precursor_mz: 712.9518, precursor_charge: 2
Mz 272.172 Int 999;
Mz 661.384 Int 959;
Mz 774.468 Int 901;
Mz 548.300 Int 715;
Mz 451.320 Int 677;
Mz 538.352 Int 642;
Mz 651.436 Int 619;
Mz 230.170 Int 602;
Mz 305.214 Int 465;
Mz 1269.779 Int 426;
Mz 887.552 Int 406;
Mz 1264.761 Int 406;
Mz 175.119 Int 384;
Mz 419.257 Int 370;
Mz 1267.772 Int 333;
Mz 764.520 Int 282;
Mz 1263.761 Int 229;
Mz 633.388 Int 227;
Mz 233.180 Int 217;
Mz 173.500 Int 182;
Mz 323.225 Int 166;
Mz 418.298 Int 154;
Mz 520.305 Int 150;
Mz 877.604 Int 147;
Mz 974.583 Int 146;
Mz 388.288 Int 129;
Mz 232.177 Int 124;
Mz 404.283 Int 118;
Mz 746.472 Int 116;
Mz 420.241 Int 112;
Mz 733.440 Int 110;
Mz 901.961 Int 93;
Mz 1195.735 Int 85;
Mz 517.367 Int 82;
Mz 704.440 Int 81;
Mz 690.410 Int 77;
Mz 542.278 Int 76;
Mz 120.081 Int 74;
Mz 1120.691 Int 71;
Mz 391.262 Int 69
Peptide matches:
1. [TMTpro]-NELLLSK[TMTpro] (99%)
PTMs: a TMTpro tag on the N-terminus and a TMTpro tag on K7
Formula: C52[13C]14H115N11[15N]4O18
Monoisotopic mass: 1423.8896 Da
Error: -0.4 ppm
Backbone bonds with an ion: 6 of 6
Taxon: Rattus norvegicus
Measured neutral mass: 1423.889 Da
Fragment annotation:
451.32,y1
538.35,y2
651.44,y3
764.52,y4
877.60,y5
419.26,b1
548.30,b2
661.38,b3
774.47,b4
887.55,b5
974.58,b6
391.26,a1
520.31,a2
633.39,a3
746.47,a4
704.44,prec-NH3^2+
305.21,intact tag

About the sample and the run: This sample is of Rattus norvegicus origin. Recorded for this sample: material: whole brain. The proteins underwent trypsin digestion. Fragmentation by HCD; spectra measured on Orbitrap Fusion.